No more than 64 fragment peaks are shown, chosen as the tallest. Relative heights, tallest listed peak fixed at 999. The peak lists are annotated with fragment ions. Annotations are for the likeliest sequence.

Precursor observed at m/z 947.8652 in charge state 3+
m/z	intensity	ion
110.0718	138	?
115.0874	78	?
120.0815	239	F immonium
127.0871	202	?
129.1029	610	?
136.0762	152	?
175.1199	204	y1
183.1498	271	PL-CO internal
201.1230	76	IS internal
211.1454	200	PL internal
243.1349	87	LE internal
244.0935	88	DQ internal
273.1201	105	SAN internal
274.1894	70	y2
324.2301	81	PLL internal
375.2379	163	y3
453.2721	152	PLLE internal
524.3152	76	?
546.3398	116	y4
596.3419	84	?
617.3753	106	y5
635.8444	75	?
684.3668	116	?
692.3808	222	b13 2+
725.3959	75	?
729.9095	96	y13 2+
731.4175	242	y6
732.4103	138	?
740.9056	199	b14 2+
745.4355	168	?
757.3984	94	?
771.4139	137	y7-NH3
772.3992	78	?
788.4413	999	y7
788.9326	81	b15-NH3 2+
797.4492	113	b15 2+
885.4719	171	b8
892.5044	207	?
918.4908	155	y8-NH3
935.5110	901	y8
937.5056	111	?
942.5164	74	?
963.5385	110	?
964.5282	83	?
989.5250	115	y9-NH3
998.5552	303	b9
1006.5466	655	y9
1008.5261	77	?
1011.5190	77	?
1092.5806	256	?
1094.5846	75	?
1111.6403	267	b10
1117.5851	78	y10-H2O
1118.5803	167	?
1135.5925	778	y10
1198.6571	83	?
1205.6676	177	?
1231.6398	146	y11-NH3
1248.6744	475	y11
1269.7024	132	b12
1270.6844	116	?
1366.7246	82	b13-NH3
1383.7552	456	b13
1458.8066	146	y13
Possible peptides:
1) LKGTLEDQIISANPLLEAFGNAK(carb)TVR - 45%
2) IKGTLEDQIISANPLLEAFGNAK(carb)TVR - 45%
The I/L forms fit the peaks equally well.
Measured neutral mass: 2840.574 Da

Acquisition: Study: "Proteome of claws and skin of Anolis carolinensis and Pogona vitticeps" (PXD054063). Species listed for the study: Anolis carolinensis and Pogona vitticeps. Sample details: material: back skin. Proteolysis: trypsin. Instrument and fragmentation method: Orbitrap Exploris 480, HCD.